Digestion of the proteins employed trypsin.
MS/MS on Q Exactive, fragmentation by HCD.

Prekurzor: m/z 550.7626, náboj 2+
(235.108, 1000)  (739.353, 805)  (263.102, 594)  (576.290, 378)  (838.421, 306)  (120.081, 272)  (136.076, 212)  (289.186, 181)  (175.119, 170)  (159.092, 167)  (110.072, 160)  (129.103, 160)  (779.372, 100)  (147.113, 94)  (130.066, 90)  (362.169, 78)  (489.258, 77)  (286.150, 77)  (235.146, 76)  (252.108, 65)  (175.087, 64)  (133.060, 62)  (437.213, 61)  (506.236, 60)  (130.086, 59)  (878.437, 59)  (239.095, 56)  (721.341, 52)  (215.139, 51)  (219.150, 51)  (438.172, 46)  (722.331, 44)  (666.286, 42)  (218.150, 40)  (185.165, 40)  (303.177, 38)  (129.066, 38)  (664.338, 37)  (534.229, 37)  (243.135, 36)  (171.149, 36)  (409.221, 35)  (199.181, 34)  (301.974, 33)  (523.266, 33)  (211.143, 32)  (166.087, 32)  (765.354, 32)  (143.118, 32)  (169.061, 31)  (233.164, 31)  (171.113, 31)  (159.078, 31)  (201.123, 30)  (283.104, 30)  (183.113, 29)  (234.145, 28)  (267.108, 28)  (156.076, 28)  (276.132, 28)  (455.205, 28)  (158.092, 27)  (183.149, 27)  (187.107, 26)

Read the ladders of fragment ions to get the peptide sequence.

The uncharged mass of the precursor at m/z 550.7626 (2+) is 1099.511 Da.

y series, reading in from the C-terminus, initial value water plus a proton (19.018):
y1 175.119: +156.101 = R
y2 303.177: +128.058 = Q
y3 489.258: +186.081 = W
y4 576.290: +87.032 = S
y5 739.353: +163.063 = Y
y6 838.421: +99.068 = V
Last y -> MH+ (whole peptide): 262.10 = a gap consistent with D + F, or M + M

Stepping through the b ions from the N-terminus, beginning from a proton (1.007):
b2 263.102: +262.095 = a gap consistent with D + F, or M + M
b3 362.169: +99.067 = V

Result: [262.095]VYSWQR, incomplete where a mass is shown.

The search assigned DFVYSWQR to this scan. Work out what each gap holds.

DF weighs 262.095, for the gap of 262.095.
The peptide's calculated mass is 1099.509 Da.

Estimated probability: 0.99
Assignments: a2 at 235.108, y5 at 739.353, b2 at 263.102, y4 at 576.290, y6 at 838.421, imm F at 120.081, imm Y at 136.076, y1 at 175.119, imm W at 159.092, b3 at 362.169, y3 at 489.258, y2-NH3 at 286.150, y5-H2O at 721.341, y5-NH3 at 722.331, y2 at 303.177, y1-NH3 at 158.092